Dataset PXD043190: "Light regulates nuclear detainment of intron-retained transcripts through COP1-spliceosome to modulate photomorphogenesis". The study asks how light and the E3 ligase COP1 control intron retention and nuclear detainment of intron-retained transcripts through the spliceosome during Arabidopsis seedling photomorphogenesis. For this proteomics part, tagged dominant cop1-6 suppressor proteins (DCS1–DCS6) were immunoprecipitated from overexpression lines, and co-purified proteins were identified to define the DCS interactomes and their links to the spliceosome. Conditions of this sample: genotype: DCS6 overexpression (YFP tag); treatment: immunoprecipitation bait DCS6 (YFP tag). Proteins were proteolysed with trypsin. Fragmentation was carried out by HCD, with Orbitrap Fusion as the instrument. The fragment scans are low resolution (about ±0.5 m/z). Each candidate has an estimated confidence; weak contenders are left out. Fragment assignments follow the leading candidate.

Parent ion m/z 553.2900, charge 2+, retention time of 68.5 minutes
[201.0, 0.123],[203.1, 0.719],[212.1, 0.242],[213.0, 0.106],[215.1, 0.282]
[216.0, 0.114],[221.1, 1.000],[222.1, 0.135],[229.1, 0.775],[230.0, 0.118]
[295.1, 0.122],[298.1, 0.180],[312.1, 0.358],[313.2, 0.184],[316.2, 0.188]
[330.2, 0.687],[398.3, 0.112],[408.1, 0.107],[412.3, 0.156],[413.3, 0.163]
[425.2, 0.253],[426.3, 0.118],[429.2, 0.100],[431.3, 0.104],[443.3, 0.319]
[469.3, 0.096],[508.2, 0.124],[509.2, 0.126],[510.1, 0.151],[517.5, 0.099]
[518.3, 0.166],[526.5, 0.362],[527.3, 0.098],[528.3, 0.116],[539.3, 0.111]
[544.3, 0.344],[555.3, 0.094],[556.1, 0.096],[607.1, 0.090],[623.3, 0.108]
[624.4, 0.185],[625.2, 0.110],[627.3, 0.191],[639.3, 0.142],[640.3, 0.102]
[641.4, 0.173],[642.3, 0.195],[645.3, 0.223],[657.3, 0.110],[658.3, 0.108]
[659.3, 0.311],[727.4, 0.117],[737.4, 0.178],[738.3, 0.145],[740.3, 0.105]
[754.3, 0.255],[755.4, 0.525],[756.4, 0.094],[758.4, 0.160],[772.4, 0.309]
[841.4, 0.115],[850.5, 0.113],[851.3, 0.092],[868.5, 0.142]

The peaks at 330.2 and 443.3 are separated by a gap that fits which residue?
Taking the difference yields 113.1, in agreement with leucine or isoleucine (L/I), residue mass 113.1.

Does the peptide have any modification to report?
No, there is none to report.

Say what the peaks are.
203.1 y2-H2O, 212.1 b2-NH3, 221.1 y2, 229.1 b2, 312.1 b3-H2O, 316.2 y3-H2O, 330.2 b3, 425.2 b4-H2O, 443.3 b4, 642.3 b6-NH3, 659.3 b6, 755.4 b7-NH3, 756.4 b7-NH3 13C, 758.4 y7-H2O, 772.4 b7

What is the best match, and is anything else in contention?
NNTLTDLLTT
Estimated confidence: 0.99

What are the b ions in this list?
b2, b3, b4, b6 and b7.

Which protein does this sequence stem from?
DNA-directed RNA polymerase subunit beta' (rpoC1, P56763), residues 303 to 312.

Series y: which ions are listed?
y2.